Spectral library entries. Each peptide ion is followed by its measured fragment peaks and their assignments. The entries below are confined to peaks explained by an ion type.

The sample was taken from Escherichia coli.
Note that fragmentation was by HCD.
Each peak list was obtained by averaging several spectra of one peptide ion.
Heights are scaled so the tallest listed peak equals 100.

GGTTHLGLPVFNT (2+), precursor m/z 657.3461
110.072 15 "imm(H)"; 120.066 6 "y1"; 120.081 100 "imm(F)"; 169.134 18 "int PV-CO"; 197.129 21 "int PV";
216.098 48 "b3"; 217.082 57 "y2-NH3"; 217.099 5 "b3 iso1"; 234.108 25 "y2"; 234.123 5 "int FN-CO";
262.119 28 "int FN"; 344.197 7 "int PVF"; 361.185 8 "int VFN"; 363.167 22 "y3-H2O"; 364.150 22 "y3-NH3";
381.177 7 "y3"; 417.727 25 "b9^2"; 426.209 7 "a5"; 454.205 11 "b5"; 458.240 6 "int PVFN";
539.295 10 "a6"; 567.289 24 "b6"; 577.299 11 "y5"; 624.310 25 "b7"; 648.336 11 "precursor-H2O^2";
709.400 22 "a8"; 719.384 11 "b8-H2O"; 737.395 90 "b8"; 834.448 9 "b9"; 905.522 12 "a10";
915.506 5 "b10-H2O"; 933.516 65 "b10"; 1052.589 7 "a11"; 1080.585 25 "b11"
Certainty: almost certain

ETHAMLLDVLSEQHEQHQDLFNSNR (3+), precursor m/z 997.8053
209.104 37 "int HA"; 239.114 13 "int TH"; 350.146 69 "b3-H2O"; 368.156 83 "b3"; 411.197 26 "a4";
421.183 58 "b4-H2O"; 439.193 100 "b4"; 490.237 23 "y4"; 552.222 34 "b5-H2O"; 570.234 58 "b5";
637.306 26 "y5"; 665.307 30 "b6-H2O"; 683.318 44 "b6"; 750.390 55 "y6"; 762.851 23 "y12^2";
778.394 10 "b7-H2O"; 796.401 22 "b7"; 818.370 20 "y13-NH3^2"; 826.880 12 "y13^2"; 865.417 31 "y7";
891.404 13 "y14^2"; 893.421 16 "b8-H2O"; 911.430 22 "b8"; 921.113 59 "y23^3"; 934.919 40 "y15^2";
991.468 47 "y16^2"; 1010.495 23 "b9"; 1040.994 51 "y17^2"; 1089.999 14 "y18-NH3^2"; 1098.510 74 "y18^2";
1123.582 11 "b10"; 1130.535 43 "y9"; 1146.544 19 "y19-NH3^2"; 1155.057 94 "y19^2"; 1203.086 17 "y20-NH3^2";
1211.599 86 "y20^2"; 1241.573 10 "y10-NH3"; 1258.595 36 "y10"; 1268.606 21 "y21-NH3^2"; 1277.117 94 "y21^2";
1304.117 18 "y22-NH3^2"; 1312.634 73 "y22^2"; 1387.641 31 "y11"; 1524.696 21 "y12"
Certainty: almost certain

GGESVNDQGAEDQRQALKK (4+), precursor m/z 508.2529
147.113 40 "y1"; 158.092 9 "int QG-CO"; 159.077 6 "int GE-CO"; 159.113 42 "int SV-CO"; 169.097 11 "int SV-H2O";
173.092 10 "int AE-CO"; 186.088 8 "int QG"; 187.072 10 "int GE"; 187.108 18 "int SV"; 199.072 12 "int ES-H2O";
201.087 8 "int AE"; 202.083 5 "int ND-CO"; 214.118 5 "int VN"; 216.098 6 "a3"; 217.082 10 "int ES";
226.083 10 "b3-H2O"; 230.077 16 "int ND"; 244.093 24 "b3"; 275.208 17 "y2"; 313.115 15 "b4-H2O";
331.125 12 "b4"; 358.136 7 "int NDQ"; 402.199 7 "a5"; 412.182 13 "b5-H2O"; 427.768 9 "y7-NH3^2";
430.195 8 "b5"; 436.277 37 "y7^2"; 493.792 15 "y8^2"; 549.309 12 "y9-H2O^2"; 558.312 31 "y9^2";
593.832 20 "y10^2"; 613.334 9 "y11-H2O^2"; 613.828 9 "y11-NH3^2"; 622.341 100 "y11^2"; 659.265 7 "b7";
677.859 35 "y12-NH3^2"; 686.371 14 "y12^2"; 743.885 13 "y13^2"; 792.397 11 "y14-NH3^2"; 800.906 18 "y14^2"
Certainty: almost certain

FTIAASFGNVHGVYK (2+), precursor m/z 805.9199
110.071 41 "imm(H)"; 120.081 94 "imm(F)"; 129.102 34 "y1-H2O"; 130.086 19 "y1-NH3"; 136.076 39 "imm(Y)";
147.113 38 "y1"; 157.134 19 "int IA-CO"; 185.129 38 "int IA"; 187.144 35 "int TI-CO"; 195.088 19 "int HG";
197.128 10 "int TI-H2O"; 207.113 12 "int SF-CO"; 215.139 30 "int TI"; 221.128 81 "a2"; 231.113 95 "b2-H2O";
235.108 9 "int SF"; 249.123 100 "b2"; 256.166 10 "int IAA"; 286.176 26 "int TIA"; 292.130 11 "int SFG";
310.176 35 "y2"; 320.161 10 "int GVY"; 344.197 86 "b3-H2O"; 362.208 20 "b3"; 409.245 13 "y3";
433.246 17 "b4"; 457.219 17 "int HGVY"; 466.267 45 "y4"; 564.290 15 "b11-H2O^2"; 603.325 75 "y5";
702.394 13 "y6"; 816.438 10 "y7"; 873.458 43 "y8"; 1020.527 31 "y9"; 1107.558 57 "y10";
1178.596 49 "y11"; 1249.633 46 "y12"; 1362.719 13 "y13"
Certainty: almost certain

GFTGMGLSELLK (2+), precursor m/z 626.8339
102.056 25 "imm(E)"; 104.054 25 "imm(M)"; 120.082 100 "imm(F)"; 129.103 47 "y1-H2O"; 130.087 15 "y1-NH3";
147.114 26 "y1"; 177.103 51 "a2"; 205.098 25 "b2"; 260.198 11 "y2"; 589.359 12 "y5";
702.440 8 "y6"; 759.466 37 "y7"; 890.507 12 "y8"; 947.527 22 "y9"; 1048.576 12 "y10"
Certainty: almost certain

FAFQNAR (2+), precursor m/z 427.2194
84.045 3 "imm(Q-NH3)"; 101.071 2 "imm(Q)"; 120.081 100 "imm(F)"; 158.092 2 "y1-NH3"; 175.119 9 "y1";
191.118 29 "a2"; 219.113 11 "b2"; 246.156 2 "y2"; 276.134 3 "int FQ"; 309.653 1 "y5-NH3^2";
318.166 1 "y5^2"; 343.172 2 "y3-NH3"; 360.198 8 "y3"; 471.230 3 "y4-NH3"; 488.257 10 "y4";
635.325 14 "y5"; 706.362 6 "y6"
Certainty: almost certain